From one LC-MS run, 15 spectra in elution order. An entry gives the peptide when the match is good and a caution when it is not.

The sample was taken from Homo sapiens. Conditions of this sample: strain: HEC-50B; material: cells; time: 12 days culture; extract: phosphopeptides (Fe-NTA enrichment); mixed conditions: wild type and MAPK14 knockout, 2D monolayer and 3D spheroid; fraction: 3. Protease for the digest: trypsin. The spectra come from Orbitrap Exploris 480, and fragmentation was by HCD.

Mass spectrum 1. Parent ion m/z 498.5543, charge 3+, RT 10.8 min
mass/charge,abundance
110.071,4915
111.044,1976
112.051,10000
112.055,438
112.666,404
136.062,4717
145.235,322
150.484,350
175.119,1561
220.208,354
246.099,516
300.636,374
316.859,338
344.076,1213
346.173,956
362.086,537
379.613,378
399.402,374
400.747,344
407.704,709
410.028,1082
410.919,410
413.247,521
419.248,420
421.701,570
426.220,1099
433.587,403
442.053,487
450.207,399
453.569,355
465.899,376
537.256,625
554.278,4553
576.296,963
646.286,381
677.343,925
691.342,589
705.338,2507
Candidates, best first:
1. (tmtpro)-DSS(ph)EHGAGGHR	55%
2. (tmtpro)-DS(ph)SEHGAGGHR	40%
Peak assignments under the best match: 175.119 [y1]; 426.220 [y4]; 554.278 [y6]; 691.342 [y7]; 346.173 [y7++]; 537.256 [y6-NH3]; 576.296 [b3-H3PO4]; 705.338 [b4-H3PO4]; 421.701 [b5-H3PO4++]; 450.207 [b6-H3PO4++]; 646.286 [a3]; 465.899 [parent-H3PO4+++]; 110.071 [imm. H]

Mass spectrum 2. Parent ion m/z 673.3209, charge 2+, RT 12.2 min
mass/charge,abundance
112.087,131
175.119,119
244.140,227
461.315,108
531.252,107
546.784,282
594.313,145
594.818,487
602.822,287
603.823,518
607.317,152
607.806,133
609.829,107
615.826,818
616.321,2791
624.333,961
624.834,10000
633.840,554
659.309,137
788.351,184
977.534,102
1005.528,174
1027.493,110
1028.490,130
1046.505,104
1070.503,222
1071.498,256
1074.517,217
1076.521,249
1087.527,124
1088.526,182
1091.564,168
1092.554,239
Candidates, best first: unidentified

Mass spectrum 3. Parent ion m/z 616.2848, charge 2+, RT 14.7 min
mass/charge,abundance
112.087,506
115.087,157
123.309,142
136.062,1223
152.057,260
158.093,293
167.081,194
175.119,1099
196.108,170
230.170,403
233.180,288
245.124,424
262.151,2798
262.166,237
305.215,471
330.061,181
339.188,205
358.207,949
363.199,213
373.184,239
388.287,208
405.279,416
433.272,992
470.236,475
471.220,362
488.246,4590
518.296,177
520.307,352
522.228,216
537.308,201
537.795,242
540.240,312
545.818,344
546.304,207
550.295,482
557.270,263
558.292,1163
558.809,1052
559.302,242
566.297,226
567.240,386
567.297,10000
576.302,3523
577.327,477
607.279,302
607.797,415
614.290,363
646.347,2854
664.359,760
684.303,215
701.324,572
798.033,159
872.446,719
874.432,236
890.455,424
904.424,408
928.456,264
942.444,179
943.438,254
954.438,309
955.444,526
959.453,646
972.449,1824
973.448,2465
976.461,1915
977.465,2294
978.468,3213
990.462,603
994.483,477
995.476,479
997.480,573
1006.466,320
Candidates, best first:
1. (tmtpro)-QSGS(ph)PESR	90%
Explained intensity: 47%
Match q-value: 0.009
Peak assignments: 175.119 [y1]; 262.151 [y2]; 488.246 [y4]; 433.272 [b1]; 520.307 [b2]; 577.327 [b3]; 158.093 [y1-NH3]; 245.124 [y2-NH3]; 373.184 [y3-H2O]; 470.236 [y4-H2O]; 471.220 [y4-NH3]; 557.270 [y5-H3PO4]; 614.290 [y6-H3PO4]; 701.324 [y7-H3PO4]; 646.347 [b4-H3PO4]; 872.446 [b6-H3PO4]; 405.279 [a1]; 567.297 [parent-H3PO4++]; 607.279 [parent-H2O++]; 112.087 [imm. R-NH3]; 305.215 [tag ion]

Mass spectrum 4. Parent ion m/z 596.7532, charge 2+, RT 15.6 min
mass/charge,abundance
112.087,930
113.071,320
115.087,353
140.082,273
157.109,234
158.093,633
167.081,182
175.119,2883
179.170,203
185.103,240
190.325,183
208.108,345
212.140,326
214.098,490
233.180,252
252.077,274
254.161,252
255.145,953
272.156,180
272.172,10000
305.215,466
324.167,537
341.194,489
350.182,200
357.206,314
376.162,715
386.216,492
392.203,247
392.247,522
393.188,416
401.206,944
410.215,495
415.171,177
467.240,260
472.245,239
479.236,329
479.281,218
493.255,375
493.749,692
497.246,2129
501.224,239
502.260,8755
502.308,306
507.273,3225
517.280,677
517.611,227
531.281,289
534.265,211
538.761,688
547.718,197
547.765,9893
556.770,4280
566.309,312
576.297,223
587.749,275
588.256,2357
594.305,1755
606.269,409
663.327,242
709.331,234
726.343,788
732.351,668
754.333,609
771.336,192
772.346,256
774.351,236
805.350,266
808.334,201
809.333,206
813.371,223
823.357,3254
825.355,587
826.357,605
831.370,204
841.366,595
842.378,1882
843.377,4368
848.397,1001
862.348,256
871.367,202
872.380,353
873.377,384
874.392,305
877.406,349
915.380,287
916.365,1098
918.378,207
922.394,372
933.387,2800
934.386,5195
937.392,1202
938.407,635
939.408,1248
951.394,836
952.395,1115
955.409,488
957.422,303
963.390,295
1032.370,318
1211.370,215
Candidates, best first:
1. (tmtpro)-DSSC(cam)S(ph)PR	45%
Peak assignments: 175.119 [y1]; 272.172 [y2]; 507.273 [b2]; 594.305 [b3]; 754.333 [b4]; 157.109 [y1-H2O]; 158.093 [y1-NH3]; 254.161 [y2-H2O]; 255.145 [y2-NH3]; 341.194 [y3-H3PO4]; 501.224 [y4-H3PO4]; 588.256 [y5-H3PO4]; 576.297 [b3-H2O]; 823.357 [b5-H3PO4]; 392.247 [a1]; 479.281 [a2]; 566.309 [a3]; 726.343 [a4]; 547.765 [parent-H3PO4++]; 587.749 [parent-H2O++]; 112.087 [imm. R-NH3]; 305.215 [tag ion]

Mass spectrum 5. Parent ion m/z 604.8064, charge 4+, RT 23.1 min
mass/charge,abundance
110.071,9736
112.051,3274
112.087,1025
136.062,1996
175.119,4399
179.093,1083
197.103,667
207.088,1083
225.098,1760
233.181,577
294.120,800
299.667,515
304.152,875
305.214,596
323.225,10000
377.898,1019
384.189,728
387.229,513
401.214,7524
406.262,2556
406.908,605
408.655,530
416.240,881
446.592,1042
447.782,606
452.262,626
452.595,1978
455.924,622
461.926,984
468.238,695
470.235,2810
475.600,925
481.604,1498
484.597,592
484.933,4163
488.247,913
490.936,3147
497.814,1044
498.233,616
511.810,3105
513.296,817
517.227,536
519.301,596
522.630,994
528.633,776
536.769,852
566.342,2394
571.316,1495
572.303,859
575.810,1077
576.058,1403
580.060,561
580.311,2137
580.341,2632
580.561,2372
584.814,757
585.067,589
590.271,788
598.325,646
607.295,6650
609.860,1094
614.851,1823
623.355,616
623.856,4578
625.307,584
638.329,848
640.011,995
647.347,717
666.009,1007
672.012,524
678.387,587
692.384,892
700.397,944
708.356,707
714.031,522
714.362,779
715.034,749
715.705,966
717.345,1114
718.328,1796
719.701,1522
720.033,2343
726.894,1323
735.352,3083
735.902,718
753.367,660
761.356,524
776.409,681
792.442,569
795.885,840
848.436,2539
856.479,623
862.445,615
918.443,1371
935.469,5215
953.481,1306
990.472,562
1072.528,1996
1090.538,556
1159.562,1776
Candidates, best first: no peptide assigned

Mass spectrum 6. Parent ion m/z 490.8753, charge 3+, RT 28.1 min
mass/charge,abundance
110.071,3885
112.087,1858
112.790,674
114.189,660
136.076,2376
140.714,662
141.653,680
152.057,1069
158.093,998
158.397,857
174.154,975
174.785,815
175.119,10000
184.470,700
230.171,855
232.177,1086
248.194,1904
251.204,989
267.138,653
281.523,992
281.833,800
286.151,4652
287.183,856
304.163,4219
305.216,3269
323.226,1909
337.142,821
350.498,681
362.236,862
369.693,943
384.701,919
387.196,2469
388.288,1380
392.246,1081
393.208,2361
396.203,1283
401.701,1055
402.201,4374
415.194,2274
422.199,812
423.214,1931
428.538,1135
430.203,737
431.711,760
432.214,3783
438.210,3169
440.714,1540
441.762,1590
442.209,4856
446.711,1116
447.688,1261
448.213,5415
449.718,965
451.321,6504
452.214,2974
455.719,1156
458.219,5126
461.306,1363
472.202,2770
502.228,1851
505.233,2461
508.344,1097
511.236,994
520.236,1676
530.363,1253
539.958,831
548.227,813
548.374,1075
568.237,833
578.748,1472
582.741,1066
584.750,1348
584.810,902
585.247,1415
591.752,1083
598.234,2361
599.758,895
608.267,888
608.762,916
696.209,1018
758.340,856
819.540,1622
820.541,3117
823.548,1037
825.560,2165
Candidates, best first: no confident match

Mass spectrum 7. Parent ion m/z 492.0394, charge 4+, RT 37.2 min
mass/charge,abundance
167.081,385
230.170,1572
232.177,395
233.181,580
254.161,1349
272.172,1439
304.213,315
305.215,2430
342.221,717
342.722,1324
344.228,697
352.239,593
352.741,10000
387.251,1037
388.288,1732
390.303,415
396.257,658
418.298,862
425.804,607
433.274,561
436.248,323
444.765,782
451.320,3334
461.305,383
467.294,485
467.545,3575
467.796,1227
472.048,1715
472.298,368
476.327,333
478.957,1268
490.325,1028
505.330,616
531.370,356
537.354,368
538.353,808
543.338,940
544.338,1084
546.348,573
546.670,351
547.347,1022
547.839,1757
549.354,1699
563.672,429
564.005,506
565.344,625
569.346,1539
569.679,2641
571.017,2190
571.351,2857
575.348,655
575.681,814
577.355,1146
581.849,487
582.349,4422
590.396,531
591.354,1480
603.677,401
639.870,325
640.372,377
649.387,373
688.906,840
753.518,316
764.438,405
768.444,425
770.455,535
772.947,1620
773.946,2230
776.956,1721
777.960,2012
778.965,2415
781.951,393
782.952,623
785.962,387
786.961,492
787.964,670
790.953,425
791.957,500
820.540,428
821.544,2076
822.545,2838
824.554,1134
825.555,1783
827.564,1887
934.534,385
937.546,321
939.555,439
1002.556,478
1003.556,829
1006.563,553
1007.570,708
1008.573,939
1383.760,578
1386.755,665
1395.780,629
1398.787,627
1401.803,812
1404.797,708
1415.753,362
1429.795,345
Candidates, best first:
1. (tmtpro)-LK(tmtpro)EDS(ph)PRK(tmtpro)	98%
Explained intensity: 30%
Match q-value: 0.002
Peak assignments: 451.320 [y1]; 304.213 [y2++]; 352.741 [y3++]; 418.298 [b1]; 425.804 [b2++]; 490.325 [b3++]; 547.839 [b4++]; 590.396 [y2-NH3]; 344.228 [y3-NH3++]; 387.251 [y4-H3PO4++]; 444.765 [y5-H3PO4++]; 582.349 [b5-H3PO4++]; 390.303 [a1]; 467.545 [parent-H3PO4++++]; 305.215 [tag ion]; 467.796 [parent-H3PO4++++ 13C]

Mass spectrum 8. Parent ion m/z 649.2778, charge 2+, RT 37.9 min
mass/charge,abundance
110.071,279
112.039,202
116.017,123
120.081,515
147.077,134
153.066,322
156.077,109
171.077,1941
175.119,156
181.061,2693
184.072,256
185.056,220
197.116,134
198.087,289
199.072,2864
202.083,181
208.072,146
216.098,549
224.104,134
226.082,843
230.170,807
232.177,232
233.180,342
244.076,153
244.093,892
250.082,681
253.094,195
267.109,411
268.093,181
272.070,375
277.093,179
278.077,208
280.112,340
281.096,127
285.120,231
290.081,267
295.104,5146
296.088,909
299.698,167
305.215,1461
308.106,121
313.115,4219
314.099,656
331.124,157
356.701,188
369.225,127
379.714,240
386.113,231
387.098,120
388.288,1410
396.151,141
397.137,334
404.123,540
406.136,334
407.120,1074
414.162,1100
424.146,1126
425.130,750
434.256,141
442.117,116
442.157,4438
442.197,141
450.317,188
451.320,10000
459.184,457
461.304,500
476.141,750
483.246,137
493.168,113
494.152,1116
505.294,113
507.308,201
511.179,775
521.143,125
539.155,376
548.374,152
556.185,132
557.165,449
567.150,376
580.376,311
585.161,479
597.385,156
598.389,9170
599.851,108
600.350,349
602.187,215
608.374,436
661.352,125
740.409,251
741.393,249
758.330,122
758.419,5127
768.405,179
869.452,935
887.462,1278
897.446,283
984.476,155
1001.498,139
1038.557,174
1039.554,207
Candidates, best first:
1. (ac)-S(ph)SNEC(cam)FK(tmtpro)	50%
2. (ac)-SS(ph)NEC(cam)FK(tmtpro)	45%
Peak assignments under the best match: 451.320 [y1]; 598.389 [y2]; 758.419 [y3]; 887.462 [y4]; 1001.498 [y5]; 580.376 [y2-H2O]; 740.409 [y3-H2O]; 741.393 [y3-NH3]; 869.452 [y4-H2O]; 984.476 [y5-NH3]; 199.072 [b2-H3PO4]; 313.115 [b3-H3PO4]; 442.157 [b4-H3PO4]; 602.187 [b5-H3PO4]; 184.072 [SN-H2O internal]; 202.083 [SN internal]; 216.098 [NE-CO internal]; 226.082 [NE-H2O internal]; 244.093 [NE internal]; 272.070 [EC(cam)-H2O internal]; 280.112 [C(cam)F-CO internal]; 290.081 [EC(cam) internal]; 308.106 [C(cam)F internal]; 331.124 [SNE internal]; 386.113 [NEC(cam)-H2O internal]; 404.123 [NEC(cam) internal]; 120.081 [imm. F]; 305.215 [tag ion]

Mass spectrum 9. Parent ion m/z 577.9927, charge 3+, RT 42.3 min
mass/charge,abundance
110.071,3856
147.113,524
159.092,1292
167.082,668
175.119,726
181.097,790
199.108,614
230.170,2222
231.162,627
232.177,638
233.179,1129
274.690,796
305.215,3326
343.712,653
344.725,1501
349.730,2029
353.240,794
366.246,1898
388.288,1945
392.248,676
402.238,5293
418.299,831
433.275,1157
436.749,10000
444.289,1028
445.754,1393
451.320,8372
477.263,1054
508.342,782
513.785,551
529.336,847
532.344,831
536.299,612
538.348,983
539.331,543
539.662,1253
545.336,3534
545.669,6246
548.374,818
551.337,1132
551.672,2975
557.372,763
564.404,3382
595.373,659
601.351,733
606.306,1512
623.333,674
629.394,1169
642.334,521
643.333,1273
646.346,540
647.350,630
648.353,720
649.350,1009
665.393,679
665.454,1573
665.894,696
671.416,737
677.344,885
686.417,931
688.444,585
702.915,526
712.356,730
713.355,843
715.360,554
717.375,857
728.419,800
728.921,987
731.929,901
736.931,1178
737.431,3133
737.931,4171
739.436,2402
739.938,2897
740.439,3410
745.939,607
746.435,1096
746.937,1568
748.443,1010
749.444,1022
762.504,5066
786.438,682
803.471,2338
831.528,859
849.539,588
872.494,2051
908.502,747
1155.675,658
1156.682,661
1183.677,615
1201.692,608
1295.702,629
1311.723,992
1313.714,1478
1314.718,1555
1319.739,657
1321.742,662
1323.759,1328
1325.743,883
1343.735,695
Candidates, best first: no reliable match

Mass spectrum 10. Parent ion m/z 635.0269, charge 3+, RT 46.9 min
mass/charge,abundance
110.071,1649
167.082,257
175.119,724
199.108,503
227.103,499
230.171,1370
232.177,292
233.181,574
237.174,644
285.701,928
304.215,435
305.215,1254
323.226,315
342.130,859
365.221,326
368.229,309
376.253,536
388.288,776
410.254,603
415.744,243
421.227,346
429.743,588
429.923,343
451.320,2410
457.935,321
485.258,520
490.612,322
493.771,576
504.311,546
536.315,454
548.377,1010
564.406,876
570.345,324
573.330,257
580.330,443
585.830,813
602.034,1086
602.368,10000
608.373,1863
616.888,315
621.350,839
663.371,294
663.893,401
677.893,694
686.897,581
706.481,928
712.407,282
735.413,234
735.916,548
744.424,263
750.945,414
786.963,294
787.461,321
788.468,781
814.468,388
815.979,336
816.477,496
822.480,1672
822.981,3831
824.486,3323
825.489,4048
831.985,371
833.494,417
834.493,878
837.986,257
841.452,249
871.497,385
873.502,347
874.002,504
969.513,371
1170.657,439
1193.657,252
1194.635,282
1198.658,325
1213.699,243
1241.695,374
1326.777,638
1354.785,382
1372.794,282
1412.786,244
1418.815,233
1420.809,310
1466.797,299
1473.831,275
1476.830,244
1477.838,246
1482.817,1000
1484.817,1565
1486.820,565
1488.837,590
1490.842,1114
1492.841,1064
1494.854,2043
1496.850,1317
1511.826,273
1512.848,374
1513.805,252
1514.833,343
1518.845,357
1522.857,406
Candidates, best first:
1. (tmtpro)-AQS(ph)REQLAALK(tmtpro)	99%
Explained intensity: 31%
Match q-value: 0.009
Peak assignments: 451.320 [y1]; 564.406 [y2]; 706.481 [y4]; 616.888 [y8++]; 376.253 [b1]; 504.311 [b2]; 608.373 [y8-NH3++]; 573.330 [b3-H3PO4]; 365.221 [b4-H3PO4++]; 429.743 [b5-H3PO4++]; 493.771 [b6-H3PO4++]; 1170.657 [b8-H3PO4]; 585.830 [b8-H3PO4++]; 1241.695 [b9-H3PO4]; 621.350 [b9-H3PO4++]; 1354.785 [b10-H3PO4]; 677.893 [b10-H3PO4++]; 602.368 [parent-H3PO4+++]; 305.215 [tag ion]

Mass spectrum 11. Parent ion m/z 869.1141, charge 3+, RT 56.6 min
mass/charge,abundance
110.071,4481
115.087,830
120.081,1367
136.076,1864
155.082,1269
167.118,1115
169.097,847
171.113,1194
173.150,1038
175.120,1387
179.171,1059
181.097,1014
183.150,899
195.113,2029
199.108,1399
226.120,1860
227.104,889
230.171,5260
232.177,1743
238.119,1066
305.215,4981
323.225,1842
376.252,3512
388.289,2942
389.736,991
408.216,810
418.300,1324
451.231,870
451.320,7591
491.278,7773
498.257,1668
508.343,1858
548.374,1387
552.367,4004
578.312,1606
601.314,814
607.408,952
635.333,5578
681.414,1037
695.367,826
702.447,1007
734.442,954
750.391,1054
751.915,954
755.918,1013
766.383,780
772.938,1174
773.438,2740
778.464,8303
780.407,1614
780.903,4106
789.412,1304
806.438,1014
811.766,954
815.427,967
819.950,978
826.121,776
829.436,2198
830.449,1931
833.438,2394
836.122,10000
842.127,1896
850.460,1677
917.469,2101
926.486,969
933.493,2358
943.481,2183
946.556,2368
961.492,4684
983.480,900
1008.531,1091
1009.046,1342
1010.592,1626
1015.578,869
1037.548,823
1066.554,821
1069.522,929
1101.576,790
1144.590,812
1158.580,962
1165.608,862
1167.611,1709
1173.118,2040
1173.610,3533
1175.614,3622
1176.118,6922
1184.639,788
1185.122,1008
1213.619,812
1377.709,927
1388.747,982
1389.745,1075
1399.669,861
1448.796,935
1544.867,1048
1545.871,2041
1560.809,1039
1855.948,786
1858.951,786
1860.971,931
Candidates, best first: not identified

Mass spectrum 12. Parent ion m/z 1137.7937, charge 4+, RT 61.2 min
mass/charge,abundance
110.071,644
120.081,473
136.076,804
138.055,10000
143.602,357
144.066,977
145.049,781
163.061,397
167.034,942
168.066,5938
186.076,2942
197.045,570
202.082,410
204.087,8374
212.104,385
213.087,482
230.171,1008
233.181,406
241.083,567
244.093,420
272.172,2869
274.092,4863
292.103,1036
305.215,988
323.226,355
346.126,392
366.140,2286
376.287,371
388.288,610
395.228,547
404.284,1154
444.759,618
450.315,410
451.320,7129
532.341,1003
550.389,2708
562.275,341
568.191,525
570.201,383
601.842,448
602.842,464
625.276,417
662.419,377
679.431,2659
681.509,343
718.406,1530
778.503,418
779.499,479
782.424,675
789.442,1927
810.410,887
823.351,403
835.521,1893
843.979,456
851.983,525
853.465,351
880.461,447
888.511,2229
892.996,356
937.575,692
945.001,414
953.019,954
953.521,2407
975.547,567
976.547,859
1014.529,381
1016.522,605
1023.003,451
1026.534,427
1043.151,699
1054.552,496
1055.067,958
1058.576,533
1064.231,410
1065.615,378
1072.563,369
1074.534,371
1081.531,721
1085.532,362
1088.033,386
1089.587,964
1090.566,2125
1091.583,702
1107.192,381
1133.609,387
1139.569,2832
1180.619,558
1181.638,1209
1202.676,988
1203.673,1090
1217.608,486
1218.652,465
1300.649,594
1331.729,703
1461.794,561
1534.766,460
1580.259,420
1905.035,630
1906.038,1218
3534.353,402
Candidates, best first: unassigned

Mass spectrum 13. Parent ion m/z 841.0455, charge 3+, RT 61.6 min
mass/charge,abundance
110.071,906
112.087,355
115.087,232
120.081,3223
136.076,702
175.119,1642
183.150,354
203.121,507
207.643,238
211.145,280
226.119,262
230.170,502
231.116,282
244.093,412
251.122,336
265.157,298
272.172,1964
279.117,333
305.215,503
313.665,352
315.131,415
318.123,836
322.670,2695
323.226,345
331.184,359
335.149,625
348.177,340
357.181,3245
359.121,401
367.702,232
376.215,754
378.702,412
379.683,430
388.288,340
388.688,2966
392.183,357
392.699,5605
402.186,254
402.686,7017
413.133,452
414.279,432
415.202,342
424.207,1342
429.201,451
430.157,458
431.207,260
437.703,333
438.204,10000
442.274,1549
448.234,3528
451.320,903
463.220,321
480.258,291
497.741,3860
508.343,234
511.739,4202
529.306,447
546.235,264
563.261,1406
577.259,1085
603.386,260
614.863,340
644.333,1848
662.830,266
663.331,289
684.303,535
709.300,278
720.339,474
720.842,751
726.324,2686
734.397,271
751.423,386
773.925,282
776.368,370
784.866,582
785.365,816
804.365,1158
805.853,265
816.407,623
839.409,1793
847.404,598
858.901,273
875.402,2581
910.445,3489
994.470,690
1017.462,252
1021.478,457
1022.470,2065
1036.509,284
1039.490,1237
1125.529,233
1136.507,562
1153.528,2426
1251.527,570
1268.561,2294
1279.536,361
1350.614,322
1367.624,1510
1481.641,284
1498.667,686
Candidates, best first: unidentified

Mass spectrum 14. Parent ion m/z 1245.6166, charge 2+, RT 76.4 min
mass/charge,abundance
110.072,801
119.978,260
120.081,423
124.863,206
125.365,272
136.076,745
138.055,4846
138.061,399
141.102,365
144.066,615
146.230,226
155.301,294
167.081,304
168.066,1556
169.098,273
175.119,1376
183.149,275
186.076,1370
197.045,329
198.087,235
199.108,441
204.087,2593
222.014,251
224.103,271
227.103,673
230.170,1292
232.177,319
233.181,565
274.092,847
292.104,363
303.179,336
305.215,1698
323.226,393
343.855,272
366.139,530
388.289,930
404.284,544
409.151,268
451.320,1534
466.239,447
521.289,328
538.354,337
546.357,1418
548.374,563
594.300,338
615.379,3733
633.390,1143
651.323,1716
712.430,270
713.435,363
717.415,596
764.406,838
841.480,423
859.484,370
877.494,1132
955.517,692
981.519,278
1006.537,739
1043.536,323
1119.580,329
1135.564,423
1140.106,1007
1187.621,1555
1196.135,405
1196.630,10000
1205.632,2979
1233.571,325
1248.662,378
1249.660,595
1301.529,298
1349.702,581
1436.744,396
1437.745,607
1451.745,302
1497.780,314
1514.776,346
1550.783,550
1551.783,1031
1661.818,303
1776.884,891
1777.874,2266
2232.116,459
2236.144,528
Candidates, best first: not identified

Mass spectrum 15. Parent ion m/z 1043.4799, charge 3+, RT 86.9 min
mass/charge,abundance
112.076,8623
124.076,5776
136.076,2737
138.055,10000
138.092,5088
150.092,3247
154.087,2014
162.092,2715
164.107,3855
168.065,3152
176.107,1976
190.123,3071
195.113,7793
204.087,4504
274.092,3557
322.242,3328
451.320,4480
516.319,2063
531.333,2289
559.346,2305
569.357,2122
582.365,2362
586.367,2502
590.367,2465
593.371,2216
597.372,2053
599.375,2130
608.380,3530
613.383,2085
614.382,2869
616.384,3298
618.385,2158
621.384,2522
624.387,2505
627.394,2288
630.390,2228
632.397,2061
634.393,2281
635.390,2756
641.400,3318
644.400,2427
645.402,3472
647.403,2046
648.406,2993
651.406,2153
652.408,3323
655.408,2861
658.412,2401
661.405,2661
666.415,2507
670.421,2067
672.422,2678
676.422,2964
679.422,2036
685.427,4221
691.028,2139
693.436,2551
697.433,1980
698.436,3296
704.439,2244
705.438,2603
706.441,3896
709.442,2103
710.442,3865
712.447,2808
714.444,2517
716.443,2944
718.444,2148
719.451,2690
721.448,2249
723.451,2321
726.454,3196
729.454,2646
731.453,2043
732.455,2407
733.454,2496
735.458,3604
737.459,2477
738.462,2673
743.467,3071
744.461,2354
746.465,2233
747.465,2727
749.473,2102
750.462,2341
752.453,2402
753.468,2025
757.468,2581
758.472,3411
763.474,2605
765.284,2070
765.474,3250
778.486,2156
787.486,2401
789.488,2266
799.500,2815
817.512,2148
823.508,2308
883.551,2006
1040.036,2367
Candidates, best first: unknown